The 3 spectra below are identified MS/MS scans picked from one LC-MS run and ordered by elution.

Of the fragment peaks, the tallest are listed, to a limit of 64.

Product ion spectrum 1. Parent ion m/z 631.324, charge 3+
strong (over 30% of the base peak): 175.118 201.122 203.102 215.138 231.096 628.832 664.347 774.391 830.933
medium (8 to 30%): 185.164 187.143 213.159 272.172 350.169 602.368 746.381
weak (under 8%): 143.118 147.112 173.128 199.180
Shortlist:
* TELGYAPEVDVDTGLRR picked at isotope +1 - very likely
Molecular formula: C81H131N23O29 | Order not shown by the fragments: T1-E2, G4-Y5, P7-D12, T13-R16
Labelled peaks:
y1: 175.12
y5: 602.37
y11++: 628.83
y12++: 664.35
y14++: 774.39
y15++: 830.93
b2: 231.10
a2: 203.10

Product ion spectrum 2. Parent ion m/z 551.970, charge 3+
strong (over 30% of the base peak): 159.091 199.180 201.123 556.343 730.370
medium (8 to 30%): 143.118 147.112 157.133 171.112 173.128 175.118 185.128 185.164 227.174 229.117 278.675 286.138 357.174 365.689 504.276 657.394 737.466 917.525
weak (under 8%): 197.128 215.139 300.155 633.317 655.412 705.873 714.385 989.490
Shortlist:
* GDLAVEVGDAAVPALQK picked at isotope +1 - very likely
Molecular formula: C72H121N19O25 | Order not shown by the fragments: G1-L3, V5-A11, P13-Q16
Labelled peaks:
y1: 147.11
y5: 556.34
y5++: 278.68
y6: 655.41
b3: 286.14
b4: 357.17
internal-DLA: 300.16

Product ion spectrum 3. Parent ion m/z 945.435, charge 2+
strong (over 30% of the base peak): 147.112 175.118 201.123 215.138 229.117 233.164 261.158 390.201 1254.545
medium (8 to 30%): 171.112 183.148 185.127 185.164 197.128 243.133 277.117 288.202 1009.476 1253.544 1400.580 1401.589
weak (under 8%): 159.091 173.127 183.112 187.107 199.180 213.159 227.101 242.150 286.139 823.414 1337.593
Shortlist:
* LFEVM[+15.9949]DEDATLEDAFK picked at isotope +1 - very likely
Molecular formula: C83H125N17O31S | Order not shown by the fragments: L1-F2, D6-E7, D8-A9, T10-F15
Labelled peaks:
y1: 147.11
y7: 823.41
y9: 1009.48
y11: 1253.54
y12: 1400.58
b2: 261.16
b3: 390.20
a2: 233.16
internal-TL-H2O: 197.13
internal-EV-CO: 201.12
internal-TL: 215.14
internal-EV: 229.12
internal-LE: 243.13
internal-FE: 277.12
y11 isotope: 1254.55
y12 isotope: 1401.59

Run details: Sample details: organism: Homo sapiens; material: dental calculus (ancient). Peptides were generated by digestion with trypsin. The spectra were recorded on Q Exactive HF.